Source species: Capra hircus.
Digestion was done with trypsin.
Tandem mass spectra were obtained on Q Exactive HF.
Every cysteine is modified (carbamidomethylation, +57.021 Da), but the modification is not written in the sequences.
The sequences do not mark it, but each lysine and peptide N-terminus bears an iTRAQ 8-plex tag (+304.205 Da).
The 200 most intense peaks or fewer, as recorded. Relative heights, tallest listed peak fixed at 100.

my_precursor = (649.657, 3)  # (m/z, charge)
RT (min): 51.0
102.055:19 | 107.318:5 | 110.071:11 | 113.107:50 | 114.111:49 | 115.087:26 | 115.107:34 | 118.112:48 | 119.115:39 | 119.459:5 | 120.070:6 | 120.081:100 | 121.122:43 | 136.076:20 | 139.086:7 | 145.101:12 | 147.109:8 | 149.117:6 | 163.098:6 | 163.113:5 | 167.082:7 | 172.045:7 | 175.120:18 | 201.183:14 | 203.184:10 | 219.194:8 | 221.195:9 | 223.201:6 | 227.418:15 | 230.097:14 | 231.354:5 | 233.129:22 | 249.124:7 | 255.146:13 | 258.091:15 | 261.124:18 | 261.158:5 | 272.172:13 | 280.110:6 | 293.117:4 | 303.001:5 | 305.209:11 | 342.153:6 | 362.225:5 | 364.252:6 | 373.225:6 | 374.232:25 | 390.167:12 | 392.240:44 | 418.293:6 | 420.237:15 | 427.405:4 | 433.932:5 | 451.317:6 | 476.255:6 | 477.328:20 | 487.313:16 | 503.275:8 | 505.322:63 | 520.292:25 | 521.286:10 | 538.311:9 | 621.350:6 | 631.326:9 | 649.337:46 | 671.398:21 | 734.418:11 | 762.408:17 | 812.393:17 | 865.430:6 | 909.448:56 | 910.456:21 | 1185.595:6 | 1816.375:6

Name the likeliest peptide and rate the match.
SLPCFEPYEFTPR
Estimated probability: 0.99

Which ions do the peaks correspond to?
505.322 b2
909.448 y7
113.107 reporter
114.111 reporter
118.112 reporter
392.240 b1
121.122 reporter
119.115 reporter
115.107 reporter
520.292 y4
233.129 internal PY-CO
910.456 y7 M+1
477.328 a2
136.076 imm. Y
102.055 imm. E
175.120 y1
261.124 internal PY
812.393 y6
762.408 b4
487.313 b2-H2O
258.091 internal PC
230.097 internal PC-CO
255.146 y2-NH3
272.172 y2
390.167 internal EPY
734.418 a4
631.326 y5-H2O
249.124 internal FT
373.225 y3
364.252 a1

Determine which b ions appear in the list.
b1, b2 and b4.

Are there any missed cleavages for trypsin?
No missed sites.

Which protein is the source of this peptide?
DNA-directed RNA polymerase subunit (POLR1A, A0A452F461), residues 940 to 952.